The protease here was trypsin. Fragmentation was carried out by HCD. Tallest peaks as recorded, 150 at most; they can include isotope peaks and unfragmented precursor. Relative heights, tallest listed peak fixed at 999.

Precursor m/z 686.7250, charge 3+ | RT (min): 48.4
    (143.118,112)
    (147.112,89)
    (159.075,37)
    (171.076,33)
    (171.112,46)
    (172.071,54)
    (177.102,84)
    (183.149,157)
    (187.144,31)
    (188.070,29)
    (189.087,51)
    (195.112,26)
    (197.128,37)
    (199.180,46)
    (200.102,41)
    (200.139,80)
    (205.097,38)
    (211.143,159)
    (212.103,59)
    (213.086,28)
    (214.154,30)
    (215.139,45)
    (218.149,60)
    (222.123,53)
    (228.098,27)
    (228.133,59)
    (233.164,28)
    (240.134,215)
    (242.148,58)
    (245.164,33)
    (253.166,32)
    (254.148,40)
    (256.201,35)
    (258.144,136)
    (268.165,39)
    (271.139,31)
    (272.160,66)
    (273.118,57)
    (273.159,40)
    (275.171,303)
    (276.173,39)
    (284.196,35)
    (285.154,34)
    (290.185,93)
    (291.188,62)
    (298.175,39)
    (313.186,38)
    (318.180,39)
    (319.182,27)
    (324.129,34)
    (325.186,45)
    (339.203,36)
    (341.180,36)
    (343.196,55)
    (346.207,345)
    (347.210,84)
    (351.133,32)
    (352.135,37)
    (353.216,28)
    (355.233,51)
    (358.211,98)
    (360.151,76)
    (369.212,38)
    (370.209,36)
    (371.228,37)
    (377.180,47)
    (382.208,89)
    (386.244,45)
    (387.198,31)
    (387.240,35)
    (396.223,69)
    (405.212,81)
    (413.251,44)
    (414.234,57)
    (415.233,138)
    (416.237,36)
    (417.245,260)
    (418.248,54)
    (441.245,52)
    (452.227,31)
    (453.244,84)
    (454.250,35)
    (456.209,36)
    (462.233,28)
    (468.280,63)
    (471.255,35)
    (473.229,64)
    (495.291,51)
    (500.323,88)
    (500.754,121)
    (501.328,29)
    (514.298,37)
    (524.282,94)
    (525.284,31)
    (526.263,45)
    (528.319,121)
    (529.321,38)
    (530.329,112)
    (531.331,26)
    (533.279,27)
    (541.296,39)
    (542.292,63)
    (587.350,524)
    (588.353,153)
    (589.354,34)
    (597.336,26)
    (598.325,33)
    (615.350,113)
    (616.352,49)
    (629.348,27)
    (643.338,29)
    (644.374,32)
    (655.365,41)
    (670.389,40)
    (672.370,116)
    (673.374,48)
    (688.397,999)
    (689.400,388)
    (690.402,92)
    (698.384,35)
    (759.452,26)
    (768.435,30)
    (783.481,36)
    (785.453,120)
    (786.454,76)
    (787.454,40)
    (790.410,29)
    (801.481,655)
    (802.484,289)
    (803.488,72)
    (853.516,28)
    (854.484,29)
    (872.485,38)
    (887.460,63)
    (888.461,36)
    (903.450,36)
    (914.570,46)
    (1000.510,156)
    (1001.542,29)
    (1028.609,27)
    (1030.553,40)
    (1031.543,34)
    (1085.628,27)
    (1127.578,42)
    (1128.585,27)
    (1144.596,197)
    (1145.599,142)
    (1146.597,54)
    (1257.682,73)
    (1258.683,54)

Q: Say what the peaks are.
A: 147.11 y1 | 218.15 y2 | 275.17 y3 | 346.21 y4 | 417.25 y5 | 530.33 y6 | 587.35 y7 | 688.40 y8 | 801.48 y9 | 914.57 y10 | 1028.61 y11 | 1085.63 y12 | 258.14 b2 | 468.28 b4 | 615.35 b5 | 672.37 b6 | 785.45 b7 | 872.49 b8 | 1030.55 b10 | 1144.60 b11 | 1257.68 b12 | 629.35 b12++ | 200.14 y2-H2O | 670.39 y8-H2O | 240.13 b2-H2O | 597.34 b5-H2O | 598.33 b5-NH3 | 1127.58 b11-NH3 | 644.37 a6 | 143.12 internal GI-CO | 159.08 internal TG | 171.08 internal ST-H2O | 171.11 internal GI | 172.07 internal GN | 177.10 internal FG-CO | 183.15 internal PL-CO | 187.14 internal IT-CO | 189.09 internal ST | 197.13 internal IT-H2O | 200.10 internal AAG | 205.10 internal FG | 211.14 internal PL | 215.14 internal IT | 228.13 internal NI | 242.15 internal GLA | 254.15 internal ITG-H2O | 271.14 internal AAGA | 272.16 internal ITG | 273.12 internal TGN | 285.15 internal GNI | 313.19 internal GLAA | 318.18 internal LFG | 343.20 internal TGLA | 358.21 internal PLF | 360.15 internal STGN | 405.21 internal FGIS | 415.23 internal PLFG | 528.32 internal PLFGI | 276.17 y3 13C | 347.21 y4 13C | 416.24 internal PLFG 13C | 418.25 y5 13C | 529.32 internal PLFGI 13C | 531.33 y6 13C | 588.35 y7 13C | 589.35 y7 13C2 | 616.35 b5 13C | 673.37 b6 13C | 689.40 y8 13C | 690.40 y8 13C2 | 786.45 b7 13C | 787.45 b7 13C2 | 802.48 y9 13C | 803.49 y9 13C2 | 1128.59 b11-NH3 13C | 1145.60 b11 13C | 1146.60 b11 13C2 | 1258.68 b12 13C

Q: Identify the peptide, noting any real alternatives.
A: KEPLFGISTGNIITGLAAGAK
Confidence: 99%

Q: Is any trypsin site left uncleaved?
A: 1 skipped, after K1.

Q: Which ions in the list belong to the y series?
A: y1, y2, y3, y4, y5, y6, y7, y8, y9, y10, y11 and y12.

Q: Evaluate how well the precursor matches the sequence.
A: The theoretical m/z is 686.7246, which gives an error of +0.5 ppm.

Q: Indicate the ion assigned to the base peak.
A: Assignment for m/z 688.397: y8, i.e. the last 8 residues (TGLAAGAK), charge 1+.